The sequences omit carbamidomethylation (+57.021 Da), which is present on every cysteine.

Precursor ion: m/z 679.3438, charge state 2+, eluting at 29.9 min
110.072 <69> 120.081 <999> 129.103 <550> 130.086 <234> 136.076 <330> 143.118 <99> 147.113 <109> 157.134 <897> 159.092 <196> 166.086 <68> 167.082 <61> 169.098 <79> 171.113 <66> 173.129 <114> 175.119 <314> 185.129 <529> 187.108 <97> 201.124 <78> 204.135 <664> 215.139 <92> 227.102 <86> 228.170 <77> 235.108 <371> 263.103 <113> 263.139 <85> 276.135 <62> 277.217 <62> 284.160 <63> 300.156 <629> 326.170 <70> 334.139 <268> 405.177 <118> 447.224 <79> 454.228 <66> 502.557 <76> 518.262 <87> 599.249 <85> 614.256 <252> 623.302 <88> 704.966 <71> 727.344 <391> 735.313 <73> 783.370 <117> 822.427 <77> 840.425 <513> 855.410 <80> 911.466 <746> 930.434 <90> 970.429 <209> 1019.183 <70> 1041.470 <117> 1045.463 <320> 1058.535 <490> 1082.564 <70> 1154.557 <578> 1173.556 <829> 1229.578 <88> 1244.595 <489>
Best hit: LADFALLCLDGK plus a sodium ion in place of a proton (+21.982 Da), site not determined
Certainty: 90%
Protein match: Lactotransferrin (LTF, P02788)
Residues: 587-598
Protein's organism: Homo sapiens
Fragment annotation:
120.081  immonium F
129.103  y1-H2O
130.086  y1-NH3
147.113  y1
157.134  a2
185.129  b2
187.108  y2-NH3
204.135  y2
235.108  internal DF-CO
263.103  internal DF
300.156  b3
334.139  internal ADF
405.177  internal ADFA
447.224  b4
454.228  y4
518.262  b5
614.256  y5
727.344  y6
840.425  y7
911.466  y8
1058.535  y9
1154.557  b10
1173.556  y10
1244.595  y11

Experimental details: Sample organism: Homo sapiens. Experimental condition: material: sputum. The proteins were cleaved with trypsin. These spectra were measured on Q Exactive HF.